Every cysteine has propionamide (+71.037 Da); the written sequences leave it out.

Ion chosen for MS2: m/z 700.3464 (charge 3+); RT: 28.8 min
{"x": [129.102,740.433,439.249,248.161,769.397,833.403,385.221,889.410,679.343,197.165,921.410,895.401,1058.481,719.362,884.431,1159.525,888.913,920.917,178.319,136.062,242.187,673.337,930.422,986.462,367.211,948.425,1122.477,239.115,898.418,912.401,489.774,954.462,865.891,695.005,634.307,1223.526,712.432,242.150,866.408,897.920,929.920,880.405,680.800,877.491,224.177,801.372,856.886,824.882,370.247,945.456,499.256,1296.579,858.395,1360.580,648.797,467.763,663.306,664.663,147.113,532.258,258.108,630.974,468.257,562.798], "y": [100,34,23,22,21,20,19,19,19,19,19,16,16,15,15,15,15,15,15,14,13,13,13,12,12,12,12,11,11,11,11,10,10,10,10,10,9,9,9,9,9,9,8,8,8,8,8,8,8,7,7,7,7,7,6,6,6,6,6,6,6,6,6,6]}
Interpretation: KLQEAGIHTCNGLMM[+15.9949]HTK
Confidence in the match: 95%
Also possible: KLQEAGIHTCNGLM[+15.9949]MHTK (5%)
Positional isomers that this scan does not fully resolve.
Mods: oxidation on M15
Calculated mass: 2098.0122 Da
Matched intensity: 43%
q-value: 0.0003
Observed mass: 2098.017 Da
Residues the ladder does not order: K1-L2, E4-I7, C10-N11, G12-M14
Ions assigned, taking the likeliest candidate:
129.102: y1-H2O
740.433: b7
439.249: b8^2+
248.161: y2
833.403: y7
385.221: y3
920.917: y16-NH3^2+
242.187: b2
930.422: y8-NH3
367.211: y3-H2O
489.774: b9^2+
712.432: a7
242.150: AGI internal
877.491: b8
224.177: b2-H2O
856.886: y15-NH3^2+
370.247: b3
147.113: y1
532.258: y4
258.108: EAG internal
468.257: y4-CH4SO

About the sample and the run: The study asks how the meiotic recombinase DMC1 of Arabidopsis is ubiquitinated and degraded. Recombinant DMC1 expressed in and purified from E. coli was ubiquitinated in vitro and analysed by LC-MS/MS to map ubiquitinated lysines. Experimental condition: organism: Arabidopsis thaliana; material: recombinant DMC1 protein purified from Escherichia coli; treatment: in vitro ubiquitination assay. Proteolysis was carried out with trypsin. Instrument = Orbitrap Fusion Lumos.